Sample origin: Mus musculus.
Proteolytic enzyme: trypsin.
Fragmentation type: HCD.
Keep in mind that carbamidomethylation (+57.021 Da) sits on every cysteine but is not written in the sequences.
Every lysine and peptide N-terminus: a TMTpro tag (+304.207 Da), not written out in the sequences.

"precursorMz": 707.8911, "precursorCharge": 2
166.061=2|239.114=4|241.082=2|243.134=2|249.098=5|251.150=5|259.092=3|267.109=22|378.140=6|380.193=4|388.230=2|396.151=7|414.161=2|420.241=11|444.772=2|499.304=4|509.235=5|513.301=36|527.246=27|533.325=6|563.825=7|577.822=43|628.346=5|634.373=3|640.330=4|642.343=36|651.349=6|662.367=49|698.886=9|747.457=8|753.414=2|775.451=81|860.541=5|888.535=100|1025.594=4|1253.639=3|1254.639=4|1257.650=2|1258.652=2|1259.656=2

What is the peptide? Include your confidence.
DIEIIHEEL
Estimated probability: 0.99

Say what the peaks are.
int. HE-CO at 239.114 | int. EE-H2O at 241.082 | y2-H2O+ at 243.134 | int. HE-H2O at 249.098 | int. IH at 251.150 | int. EE at 259.092 | int. HE at 267.109 | int. HEE-H2O at 378.140 | int. IHE at 380.193 | int. HEE at 396.151 | b1+ at 420.241 | y4-H2O+ at 509.235 | b6++ at 513.301 | y4+ at 527.246 | b2+ at 533.325 | b7++ at 577.822 | a3+ at 634.373 | y5+ at 640.330 | b8++ at 642.343 | b3+ at 662.367 | precursor-H2O++ at 698.886 | a4+ at 747.457 | y6+ at 753.414 | b4+ at 775.451 | a5+ at 860.541 | b5+ at 888.535 | b6+ at 1025.594

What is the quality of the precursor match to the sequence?
A theoretical m/z of 707.8911 puts the error at 0.0 ppm.

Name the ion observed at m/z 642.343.
Peak m/z 642.343 -> b8++: the first 8 residues (DIEIIHEE), charge 2+.

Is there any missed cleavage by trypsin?
No.

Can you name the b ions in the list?
b1, b2, b3, b4, b5, b6, b7 and b8.